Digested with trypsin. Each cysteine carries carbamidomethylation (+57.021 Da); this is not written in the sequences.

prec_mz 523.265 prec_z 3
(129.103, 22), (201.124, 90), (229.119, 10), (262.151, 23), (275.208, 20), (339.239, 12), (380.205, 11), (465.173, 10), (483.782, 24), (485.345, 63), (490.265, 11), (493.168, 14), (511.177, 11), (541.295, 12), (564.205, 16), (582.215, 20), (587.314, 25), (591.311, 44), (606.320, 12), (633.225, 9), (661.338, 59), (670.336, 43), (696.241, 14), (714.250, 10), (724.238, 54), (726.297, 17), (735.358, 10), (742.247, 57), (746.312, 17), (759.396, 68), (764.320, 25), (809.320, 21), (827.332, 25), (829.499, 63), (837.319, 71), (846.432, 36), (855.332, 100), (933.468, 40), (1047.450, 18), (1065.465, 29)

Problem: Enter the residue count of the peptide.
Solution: A total of 13 residues.

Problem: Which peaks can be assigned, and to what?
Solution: {"275.208": "y(2)", "485.345": "y(4)", "829.499": "y(7)", "483.782": "y(8)++", "541.295": "y(9)++", "670.336": "y(11)++", "229.119": "b(2)", "129.103": "y(1)-H2O", "661.338": "y(11)-H2O++", "201.124": "a(2)", "339.239": "internal PIK", "511.177": "internal EEDH"}

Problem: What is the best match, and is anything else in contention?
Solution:
* DLEEDHACIPIKK (firm)

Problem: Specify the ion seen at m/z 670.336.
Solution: m/z 670.336, ion y(11)++, the last 11 residues (EEDHACIPIKK), charge 2+.

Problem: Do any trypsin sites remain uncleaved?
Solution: 1 missed: after K12.